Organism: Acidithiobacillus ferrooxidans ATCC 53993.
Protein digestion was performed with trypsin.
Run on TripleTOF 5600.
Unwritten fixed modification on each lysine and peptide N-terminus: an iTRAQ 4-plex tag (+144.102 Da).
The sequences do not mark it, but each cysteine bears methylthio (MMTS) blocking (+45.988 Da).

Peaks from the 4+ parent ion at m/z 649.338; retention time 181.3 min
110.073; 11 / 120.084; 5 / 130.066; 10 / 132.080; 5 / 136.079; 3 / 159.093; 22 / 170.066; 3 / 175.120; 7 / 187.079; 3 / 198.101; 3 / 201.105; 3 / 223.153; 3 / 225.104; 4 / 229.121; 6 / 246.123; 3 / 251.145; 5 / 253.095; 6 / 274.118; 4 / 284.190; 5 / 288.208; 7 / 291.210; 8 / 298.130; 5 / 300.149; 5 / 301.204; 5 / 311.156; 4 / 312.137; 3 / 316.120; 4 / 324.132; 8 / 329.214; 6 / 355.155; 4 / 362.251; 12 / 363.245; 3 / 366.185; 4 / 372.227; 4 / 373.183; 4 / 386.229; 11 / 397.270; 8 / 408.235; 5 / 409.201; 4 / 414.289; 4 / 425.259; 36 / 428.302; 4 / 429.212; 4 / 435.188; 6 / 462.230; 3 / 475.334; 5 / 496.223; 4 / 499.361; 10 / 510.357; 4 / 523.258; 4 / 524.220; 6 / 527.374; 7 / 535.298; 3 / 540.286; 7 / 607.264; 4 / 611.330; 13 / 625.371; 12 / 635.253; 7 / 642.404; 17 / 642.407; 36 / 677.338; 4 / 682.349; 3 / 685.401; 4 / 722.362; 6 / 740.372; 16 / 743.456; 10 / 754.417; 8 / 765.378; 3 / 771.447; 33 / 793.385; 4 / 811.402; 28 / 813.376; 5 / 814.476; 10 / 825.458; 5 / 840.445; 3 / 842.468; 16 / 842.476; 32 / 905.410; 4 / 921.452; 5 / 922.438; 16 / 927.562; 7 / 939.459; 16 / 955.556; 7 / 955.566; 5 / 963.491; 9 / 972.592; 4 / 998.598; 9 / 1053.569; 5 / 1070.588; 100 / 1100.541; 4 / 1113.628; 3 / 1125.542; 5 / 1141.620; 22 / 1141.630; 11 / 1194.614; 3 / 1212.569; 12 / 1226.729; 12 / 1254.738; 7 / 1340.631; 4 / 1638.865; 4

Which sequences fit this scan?
- RLLDEALDALQSWQAEADHLR, 0.99

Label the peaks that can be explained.
175.120 y1, 288.208 y2, 425.259 y3, 540.286 y4, 611.330 y5, 740.372 y6, 811.402 y7, 939.459 y8, 1125.542 y9, 1212.569 y10, 1340.631 y11, 765.378 y20 3+, 414.289 b2, 527.374 b3, 642.407 b4, 771.447 b5, 386.229 b5 2+, 842.476 b6, 955.566 b7, 1070.588 b8, 1141.630 b9, 1254.738 b10, 408.235 y3-NH3, 523.258 y4-NH3, 722.362 y6-H2O, 793.385 y7-H2O, 921.452 y8-H2O, 922.438 y8-NH3, 397.270 b2-NH3, 510.357 b3-NH3, 625.371 b4-NH3, 754.417 b5-NH3, 825.458 b6-NH3, 1053.569 b8-NH3, 1638.865 b13-NH3, 743.456 a5, 1113.628 a9, 246.123 int. SW-CO, 274.118 int. SW, 324.132 int. ADH, 110.073 imm H, 159.093 imm W

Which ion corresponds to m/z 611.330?
m/z 611.330: y5, the last 5 residues (ADHLR), charge 1+.

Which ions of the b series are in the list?
b2, b3, b4, b5, b6, b7, b8, b9 and b10.

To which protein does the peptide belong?
Geranyl transferase (DN052_15875, A0A2W1K083), residues 275 to 295.